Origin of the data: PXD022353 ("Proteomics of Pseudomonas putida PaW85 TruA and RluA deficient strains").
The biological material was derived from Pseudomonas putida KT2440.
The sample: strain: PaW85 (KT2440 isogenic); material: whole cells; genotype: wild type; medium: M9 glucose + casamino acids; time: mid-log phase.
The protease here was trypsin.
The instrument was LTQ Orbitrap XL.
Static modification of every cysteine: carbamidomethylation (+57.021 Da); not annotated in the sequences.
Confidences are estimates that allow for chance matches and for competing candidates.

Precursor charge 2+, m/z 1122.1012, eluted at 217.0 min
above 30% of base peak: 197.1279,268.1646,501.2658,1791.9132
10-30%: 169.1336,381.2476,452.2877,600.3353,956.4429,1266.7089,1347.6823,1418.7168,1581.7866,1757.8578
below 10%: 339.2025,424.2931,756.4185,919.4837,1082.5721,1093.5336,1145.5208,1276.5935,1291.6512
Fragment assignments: 169.1336 is int PV-CO, 197.1279 is int PV, 268.1646 is int APV, 339.2025 is int APVA, 381.2476 is b4, 424.2931 is a5, 452.2877 is b5, 501.2658 is y5, 600.3353 is y6, 756.4185 is y8, 919.4837 is y9, 1082.5721 is b11, 1347.6823 is y13, 1418.7168 is y14, 1581.7866 is y15, 1791.9132 is y17
Call: LAPVAPLYAADELYGVVPADAK [0.90]
Modified residues: none
Formula: C105H163N23O31
Calculated mass: 2242.1885 Da
Precursor error: -0.3 ppm
Explained intensity: 83%
Cleavages seen: 10 of 21
Source protein: Methylcrotonyl-CoA carboxylase biotin-containing subunit beta (mccB, Q88FM4)
Protein positions: 277-298
Organism: Pseudomonas putida
Precursor neutral mass: 2242.188 Da